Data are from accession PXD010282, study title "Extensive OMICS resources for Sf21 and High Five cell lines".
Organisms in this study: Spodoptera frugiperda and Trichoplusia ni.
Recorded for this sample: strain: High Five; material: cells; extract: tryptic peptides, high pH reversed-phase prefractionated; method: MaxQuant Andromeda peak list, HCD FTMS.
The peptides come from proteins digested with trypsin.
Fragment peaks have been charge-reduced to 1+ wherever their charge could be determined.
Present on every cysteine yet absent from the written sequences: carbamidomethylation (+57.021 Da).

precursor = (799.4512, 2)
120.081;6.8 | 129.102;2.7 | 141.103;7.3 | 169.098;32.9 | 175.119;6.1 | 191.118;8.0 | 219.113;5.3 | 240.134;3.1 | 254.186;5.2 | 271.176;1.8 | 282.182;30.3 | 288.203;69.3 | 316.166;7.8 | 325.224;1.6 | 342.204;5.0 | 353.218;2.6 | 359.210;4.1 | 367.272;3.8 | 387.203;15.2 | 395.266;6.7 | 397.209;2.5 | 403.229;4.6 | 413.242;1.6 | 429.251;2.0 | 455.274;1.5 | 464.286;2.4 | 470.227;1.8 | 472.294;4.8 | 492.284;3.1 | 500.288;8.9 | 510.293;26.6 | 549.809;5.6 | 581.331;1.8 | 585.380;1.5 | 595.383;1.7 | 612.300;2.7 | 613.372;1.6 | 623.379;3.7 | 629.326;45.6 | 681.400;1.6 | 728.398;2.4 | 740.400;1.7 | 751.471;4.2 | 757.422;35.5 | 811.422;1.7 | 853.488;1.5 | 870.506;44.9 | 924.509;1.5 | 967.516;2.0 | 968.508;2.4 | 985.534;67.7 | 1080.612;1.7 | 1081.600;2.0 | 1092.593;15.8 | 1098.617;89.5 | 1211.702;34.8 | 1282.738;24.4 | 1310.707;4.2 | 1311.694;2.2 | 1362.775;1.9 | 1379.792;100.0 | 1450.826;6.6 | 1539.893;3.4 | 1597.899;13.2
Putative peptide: FAPAILDIKPEDLR
Confidence: confident
Lower-ranked matches: none in contention
Modifications: none
Share of listed intensity explained: 93%
Backbone bonds with an ion: 12 of 13
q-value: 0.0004
Neutral mass: 1596.888 Da
Peptide ends: one end was not made by the enzyme
Residues whose order the peaks leave open: P10-E11
Peaks accounted for: y1 = 175.119, y2 = 288.203, y3 = 403.229, y5 = 629.326, y6 = 757.422, y7 = 870.506, y8 = 985.534, y9 = 1098.617, y9(2+) = 549.809, y10 = 1211.702, y11 = 1282.738, y12 = 1379.792, y13 = 1450.826, b2 = 219.113, b3 = 316.166, b4 = 387.203, b5 = 500.288, b6 = 613.372, b7 = 728.398, b12 = 1310.707, y2-NH3 = 271.176, y5-NH3 = 612.300, y6-NH3 = 740.400, y8-H2O = 967.516, y8-NH3 = 968.508, y9-H2O = 1080.612, y9-NH3 = 1081.600, y12-NH3 = 1362.775, y12-H2O(2+) = 681.400, a2 = 191.118, a4 = 359.210, a5 = 472.294, a6 = 585.380, p = 1597.899, int(AP-CO) = 141.103, int(AP) = 169.098, int(APA) = 240.134, int(PAI) = 282.182, int(ILD) = 342.204, int(APAI) = 353.218, int(PAIL) = 395.266, int(AILD) = 413.242, int(KPED) = 470.227, int(PAILD) = 510.293, int(PAILDI) = 623.379, imm F = 120.081